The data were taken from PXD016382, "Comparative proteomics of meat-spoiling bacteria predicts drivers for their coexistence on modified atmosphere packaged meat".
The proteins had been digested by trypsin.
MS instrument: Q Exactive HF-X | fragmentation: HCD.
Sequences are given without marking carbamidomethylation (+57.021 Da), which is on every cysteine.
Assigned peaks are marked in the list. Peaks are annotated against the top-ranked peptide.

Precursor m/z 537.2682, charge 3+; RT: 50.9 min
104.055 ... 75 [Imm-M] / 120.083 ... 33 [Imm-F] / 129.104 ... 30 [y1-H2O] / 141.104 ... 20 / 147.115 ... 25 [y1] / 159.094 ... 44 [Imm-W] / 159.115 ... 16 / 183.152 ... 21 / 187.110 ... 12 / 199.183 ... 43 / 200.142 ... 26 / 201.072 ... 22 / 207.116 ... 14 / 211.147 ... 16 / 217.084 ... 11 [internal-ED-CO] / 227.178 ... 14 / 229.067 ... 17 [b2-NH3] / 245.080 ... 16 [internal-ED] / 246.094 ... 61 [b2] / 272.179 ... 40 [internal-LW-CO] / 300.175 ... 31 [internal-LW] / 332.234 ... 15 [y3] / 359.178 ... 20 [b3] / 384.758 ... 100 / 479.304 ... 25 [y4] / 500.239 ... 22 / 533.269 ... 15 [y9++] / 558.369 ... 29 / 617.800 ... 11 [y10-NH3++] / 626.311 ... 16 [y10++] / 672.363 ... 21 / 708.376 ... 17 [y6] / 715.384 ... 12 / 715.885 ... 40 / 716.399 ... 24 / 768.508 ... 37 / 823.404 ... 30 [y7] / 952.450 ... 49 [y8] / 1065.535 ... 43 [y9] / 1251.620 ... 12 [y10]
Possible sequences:
  MNLWLEDNDFGKK, 99%
Chemical formula: C72H108N18O22S | Monoisotopic mass: 1608.7606 Da | Precursor mass error: +13.7 ppm | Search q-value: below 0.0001 | Protein match: Leucine--tRNA ligase (leuS, A0AAW8RHJ0) | Protein positions: 394-406 | Species: Carnobacterium divergens | Observed mass: 1608.783 Da | Order taken from the database: M1-N2, N8-D9, G11-K12